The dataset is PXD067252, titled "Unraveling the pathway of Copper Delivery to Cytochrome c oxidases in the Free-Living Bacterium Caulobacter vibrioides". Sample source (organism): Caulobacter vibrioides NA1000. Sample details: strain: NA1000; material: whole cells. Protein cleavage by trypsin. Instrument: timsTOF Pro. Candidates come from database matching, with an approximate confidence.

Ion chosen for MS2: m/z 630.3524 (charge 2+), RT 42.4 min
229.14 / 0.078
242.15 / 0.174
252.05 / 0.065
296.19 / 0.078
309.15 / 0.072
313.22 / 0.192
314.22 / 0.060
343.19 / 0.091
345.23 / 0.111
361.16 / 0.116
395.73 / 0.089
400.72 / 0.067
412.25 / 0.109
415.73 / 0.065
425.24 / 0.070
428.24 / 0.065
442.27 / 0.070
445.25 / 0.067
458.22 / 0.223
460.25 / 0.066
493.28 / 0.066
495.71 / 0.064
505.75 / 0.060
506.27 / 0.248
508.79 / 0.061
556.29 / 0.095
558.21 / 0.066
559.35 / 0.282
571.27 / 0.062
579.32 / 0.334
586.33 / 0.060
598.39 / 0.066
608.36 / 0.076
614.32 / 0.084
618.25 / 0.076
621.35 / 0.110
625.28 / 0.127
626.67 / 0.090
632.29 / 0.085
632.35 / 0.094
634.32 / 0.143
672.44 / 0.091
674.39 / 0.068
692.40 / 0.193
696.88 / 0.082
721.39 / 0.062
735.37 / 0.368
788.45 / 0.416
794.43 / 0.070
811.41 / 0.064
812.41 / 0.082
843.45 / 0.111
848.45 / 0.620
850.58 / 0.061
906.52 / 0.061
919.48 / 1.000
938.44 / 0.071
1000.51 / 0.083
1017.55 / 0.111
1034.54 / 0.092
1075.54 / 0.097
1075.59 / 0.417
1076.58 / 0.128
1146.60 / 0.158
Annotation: 506.27 y4; 634.32 y5 +Q; 735.37 y6 +T; 848.45 y7 +L; 919.48 y8 +A; 460.25 y8++; 1075.59 y10 +GV; 1146.60 y11 +A; 242.15 b3 +IAG; 412.25 b5 +VA; 1000.51 b10; 415.73 y7-H2O++; 621.35 p-H2O++; 361.16 internal TQM
Peptide: IAGVALTQMDLK
ID confidence: 0.99
Calculated monoisotopic mass: 1258.6955 Da; Precursor mass error: -4.2 ppm; Matched intensity: 42%; Bonds covered: 9 of 11; From protein: non-specific protein-tyrosine kinase (CCNA_00163, A0A0H3C4L4); Location: 705-716; Observed mass: 1258.690 Da; Peptide ends: one end was not made by the enzyme; Order not shown by the fragments: M9-D10, L11-K12